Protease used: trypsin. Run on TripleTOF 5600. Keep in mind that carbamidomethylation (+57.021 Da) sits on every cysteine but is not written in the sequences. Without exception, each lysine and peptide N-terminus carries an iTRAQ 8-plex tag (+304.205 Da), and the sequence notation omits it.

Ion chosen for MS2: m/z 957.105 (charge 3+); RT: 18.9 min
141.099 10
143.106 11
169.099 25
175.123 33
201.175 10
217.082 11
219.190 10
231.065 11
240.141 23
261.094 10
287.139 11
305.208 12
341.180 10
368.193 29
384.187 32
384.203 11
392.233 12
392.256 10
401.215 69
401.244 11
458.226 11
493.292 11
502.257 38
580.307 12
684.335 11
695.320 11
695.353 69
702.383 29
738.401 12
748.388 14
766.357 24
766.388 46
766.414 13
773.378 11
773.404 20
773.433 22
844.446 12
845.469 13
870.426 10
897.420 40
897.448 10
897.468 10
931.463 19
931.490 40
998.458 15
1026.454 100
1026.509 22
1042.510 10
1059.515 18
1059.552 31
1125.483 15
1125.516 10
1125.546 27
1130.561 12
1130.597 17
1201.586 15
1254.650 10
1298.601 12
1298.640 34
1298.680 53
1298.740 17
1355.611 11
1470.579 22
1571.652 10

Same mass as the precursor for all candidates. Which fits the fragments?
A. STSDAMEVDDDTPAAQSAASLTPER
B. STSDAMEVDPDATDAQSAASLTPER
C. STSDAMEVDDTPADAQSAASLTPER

Option A.

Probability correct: 0.99
Fragment annotation:
mz,ion
169.10,internal PA
217.08,internal DT
287.14,y2-NH3
341.18,internal TPAA
368.19,internal PAAQ
384.19,y3-NH3
401.22,y3
493.29,b2
502.26,y4
695.35,b4
702.38,y6
748.39,b5-H2O
766.39,b5
773.40,y7
844.45,y8
897.42,b6
931.49,y9
1026.45,b7
1042.51,y10-NH3
1059.55,y10
1125.55,b8
1130.60,y11
1298.68,y13
1355.61,b10
1571.65,b12